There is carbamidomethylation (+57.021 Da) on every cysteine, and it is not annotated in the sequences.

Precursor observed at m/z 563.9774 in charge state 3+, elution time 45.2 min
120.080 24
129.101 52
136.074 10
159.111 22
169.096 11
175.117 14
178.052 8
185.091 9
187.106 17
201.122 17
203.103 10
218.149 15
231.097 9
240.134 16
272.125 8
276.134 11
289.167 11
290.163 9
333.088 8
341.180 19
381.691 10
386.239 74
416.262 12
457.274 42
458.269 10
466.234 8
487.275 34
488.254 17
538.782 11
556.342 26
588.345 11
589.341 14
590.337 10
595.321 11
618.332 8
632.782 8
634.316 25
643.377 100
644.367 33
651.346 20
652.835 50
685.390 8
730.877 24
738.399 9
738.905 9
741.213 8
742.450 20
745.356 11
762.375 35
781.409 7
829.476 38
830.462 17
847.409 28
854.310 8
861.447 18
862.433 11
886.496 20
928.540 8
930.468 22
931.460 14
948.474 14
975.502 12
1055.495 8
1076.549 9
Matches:
1. KTEQFQVSVSVAPAAK (near certain, 99%)
Modified residues: none | Elemental formula: C75H124N20O24 | Monoisotopic mass: 1688.9097 Da | Mass error: +0.4 ppm | Bond coverage: 10 of 15 | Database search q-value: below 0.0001 | From protein: Inter-alpha-trypsin inhibitor heavy chain H4 (ITIH4, Q3T052) | Position in protein: 125-140 | Protein's organism: Bos taurus | Residues whose order the peaks leave open: T2-F5, P13-A14, A15-K16
Interpreted peaks:
120.080: immonium F
129.101: y1-H2O
159.111: internal VS-CO
169.096: internal AP
187.106: internal VS
201.122: y2-NH3
218.149: y2
240.134: internal APA
276.134: internal QF
341.180: b3-H2O
381.691: b6^2
386.239: y4
457.274: y5
556.342: y6
634.316: b5
643.377: y7
652.835: b12^2
742.450: y8
745.356: b6-NH3
762.375: b6
781.409: y15^2
829.476: y9
861.447: b7
928.540: y10
930.468: b8-H2O
948.474: b8
Looks chimeric with: ETGVDLTKDNMALQR, charge 3, m/z 564.29; its peaks: y1 175.117, b2 231.097, y3 416.262, y5 618.332, y7 847.409, y8 975.502, y9 1076.549

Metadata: Sample source (organism): Homo sapiens. Digest: trypsin. MS/MS on Orbitrap Eclipse, fragmentation by HCD.